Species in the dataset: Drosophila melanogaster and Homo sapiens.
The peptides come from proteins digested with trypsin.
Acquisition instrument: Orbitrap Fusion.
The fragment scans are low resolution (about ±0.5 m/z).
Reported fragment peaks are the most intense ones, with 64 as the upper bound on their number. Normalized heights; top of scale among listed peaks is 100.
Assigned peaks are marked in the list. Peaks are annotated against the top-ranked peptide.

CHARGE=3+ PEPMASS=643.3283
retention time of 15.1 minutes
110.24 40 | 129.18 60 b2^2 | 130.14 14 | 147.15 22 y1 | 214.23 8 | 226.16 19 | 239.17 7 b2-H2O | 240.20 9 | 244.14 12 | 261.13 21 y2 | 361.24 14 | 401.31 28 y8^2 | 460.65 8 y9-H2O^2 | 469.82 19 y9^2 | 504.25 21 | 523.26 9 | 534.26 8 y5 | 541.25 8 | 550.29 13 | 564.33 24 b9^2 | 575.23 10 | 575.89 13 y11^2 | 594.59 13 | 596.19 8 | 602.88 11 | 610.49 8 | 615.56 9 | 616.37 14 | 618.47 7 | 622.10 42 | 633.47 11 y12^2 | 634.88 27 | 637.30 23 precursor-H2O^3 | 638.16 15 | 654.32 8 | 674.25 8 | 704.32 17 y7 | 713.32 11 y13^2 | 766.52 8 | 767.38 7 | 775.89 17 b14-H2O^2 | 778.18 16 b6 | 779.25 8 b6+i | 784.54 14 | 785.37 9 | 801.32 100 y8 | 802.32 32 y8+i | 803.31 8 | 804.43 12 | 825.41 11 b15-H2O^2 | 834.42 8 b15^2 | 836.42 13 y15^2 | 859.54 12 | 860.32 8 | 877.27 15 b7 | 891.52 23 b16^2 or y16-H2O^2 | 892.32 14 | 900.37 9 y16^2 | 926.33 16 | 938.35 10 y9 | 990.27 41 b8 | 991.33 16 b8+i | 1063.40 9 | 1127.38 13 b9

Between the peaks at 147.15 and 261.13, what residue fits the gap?
The match is asparagine (N): gap 113.98, residue mass 114.04.

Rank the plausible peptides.
KQM[Oxidation]VC[Carbamidomethyl]DVLHPGLSSVNK (very high, 99%)

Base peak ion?
m/z 801.32 is due to y8, that is, the last 8 residues (PGLSSVNK), charge 1+.